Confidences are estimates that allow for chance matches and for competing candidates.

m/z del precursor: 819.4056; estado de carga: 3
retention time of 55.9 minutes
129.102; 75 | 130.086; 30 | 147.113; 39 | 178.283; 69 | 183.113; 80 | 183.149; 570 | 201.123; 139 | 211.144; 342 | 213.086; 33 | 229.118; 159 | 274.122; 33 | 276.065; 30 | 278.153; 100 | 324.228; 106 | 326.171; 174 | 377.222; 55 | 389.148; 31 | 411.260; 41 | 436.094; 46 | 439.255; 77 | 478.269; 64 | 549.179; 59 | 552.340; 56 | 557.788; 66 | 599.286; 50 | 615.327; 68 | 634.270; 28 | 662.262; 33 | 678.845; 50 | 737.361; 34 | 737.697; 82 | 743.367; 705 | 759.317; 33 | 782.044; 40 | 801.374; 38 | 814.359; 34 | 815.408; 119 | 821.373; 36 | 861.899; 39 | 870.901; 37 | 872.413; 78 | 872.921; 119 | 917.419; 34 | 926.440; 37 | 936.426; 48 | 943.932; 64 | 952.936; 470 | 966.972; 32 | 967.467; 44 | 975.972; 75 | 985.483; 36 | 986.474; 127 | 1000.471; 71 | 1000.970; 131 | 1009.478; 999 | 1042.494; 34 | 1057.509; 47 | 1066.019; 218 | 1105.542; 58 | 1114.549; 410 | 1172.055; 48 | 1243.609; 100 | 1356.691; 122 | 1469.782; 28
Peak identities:
| m/z | ion |
|---|---|
| 147.113 | y1 +K |
| 278.153 | y2 +M |
| 377.222 | y3 +V |
| 478.269 | y4 +T |
| 615.327 | y5 +H |
| 986.474 | y8 +NEQ |
| 557.788 | y9^2 +K |
| 1243.609 | y10 +E |
| 1356.691 | y11 +L |
| 678.845 | y11^2 |
| 1469.782 | y12 +I |
| 815.408 | y13^2 +C(+57.02) |
| 872.921 | y14^2 +D |
| 952.936 | y15^2 +C(+57.02) |
| 1009.478 | y16^2 +L |
| 1066.019 | y17^2 +I |
| 743.367 | y18^3 +P |
| 1172.055 | y19^2 +D |
| 229.118 | b2 +LD |
| 326.171 | b3 +P |
| 439.255 | b4 +I |
| 552.340 | b5 +L |
| 129.102 | y1-18 |
| 130.086 | y1-17 |
| 943.932 | y15-18^2 |
| 1000.471 | y16-18^2 |
| 1000.970 | y16-17^2 |
| 1057.509 | y17-17^2 |
| 1105.542 | y18-18^2 |
| 201.123 | a2 |
| 411.260 | a4 |
| 183.149 | internal PI-28 |
| 211.144 | internal PI |
| 213.086 | internal DP |
| 274.122 | internal LC(+57.02) |
| 276.065 | internal C(+57.02)D |
| 324.228 | internal PIL |
| 389.148 | internal LC(+57.02)D |
| 436.094 | internal C(+57.02)DC(+57.02) |
| 549.179 | internal LC(+57.02)DC(+57.02) |
| 599.286 | internal PILC(+57.02)D |
| 759.317 | internal PILC(+57.02)DC(+57.02) |
Suggested sequence: LDPILC(+57.02)DC(+57.02)ILEKNEQHTVMK (high)
PTMs: carbamidomethylation on C6 and carbamidomethylation on C8; Chemical formula: C104H174N28O34S3; Calculated monoisotopic mass: 2455.1909 Da; Error: +1.6 ppm; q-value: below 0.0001; Protein match: Eukaryotic translation initiation factor 2D (EIF2D, P41214); Order taken from the database: N13-Q15

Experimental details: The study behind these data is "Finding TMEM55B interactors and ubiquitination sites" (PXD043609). The sample derives from Homo sapiens. The study asks how the lysosomal protein TMEM55B coordinates cellular responses to oxidative stress. GFP-tagged TMEM55B (wild type or the PPXY-motif mutant P66A) was immunoprecipitated from U2OS cells treated with or without sodium arsenite, and the interactors and ubiquitination sites of TMEM55B were identified by mass spectrometry. Digestion: trypsin. How were the spectra acquired? On Orbitrap Fusion Lumos, using HCD.